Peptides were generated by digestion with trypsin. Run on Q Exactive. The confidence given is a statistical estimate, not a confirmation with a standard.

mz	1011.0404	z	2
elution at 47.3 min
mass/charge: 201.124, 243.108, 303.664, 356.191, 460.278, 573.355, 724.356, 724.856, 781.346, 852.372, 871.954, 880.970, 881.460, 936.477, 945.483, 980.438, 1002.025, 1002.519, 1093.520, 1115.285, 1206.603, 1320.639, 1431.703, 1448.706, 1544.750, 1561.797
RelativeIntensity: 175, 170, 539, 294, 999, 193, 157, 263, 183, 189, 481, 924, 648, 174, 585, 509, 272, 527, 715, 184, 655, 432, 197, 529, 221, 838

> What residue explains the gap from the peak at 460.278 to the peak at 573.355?
With a residue mass of 113.084, leucine or isoleucine (L/I) matches the gap of 113.077.

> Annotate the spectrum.
201.124  a2
243.108  int(NQ)
356.191  int(LNQ)
460.278  y4
573.355  y5
724.856  b13++
781.346  b7
852.372  b8
871.954  b16-H2O++
880.970  b16++
936.477  b17-H2O++
945.483  b17++
980.438  b9
1002.025  p-H2O++
1002.519  p-NH3++
1093.520  b10
1206.603  b11
1320.639  b12
1431.703  b13-NH3
1448.706  b13
1544.750  b14-NH3
1561.797  b14

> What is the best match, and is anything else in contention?
EVDQTAHAQLLNQLKAEL
How sure: secure

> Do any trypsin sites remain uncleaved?
1 (after K15).

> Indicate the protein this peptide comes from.
ATP synthase subunit b (atpF, A0A2S8IZ05, Burkholderia cepacia), residues 139 to 156 (other genes whose proteins hold it: 1).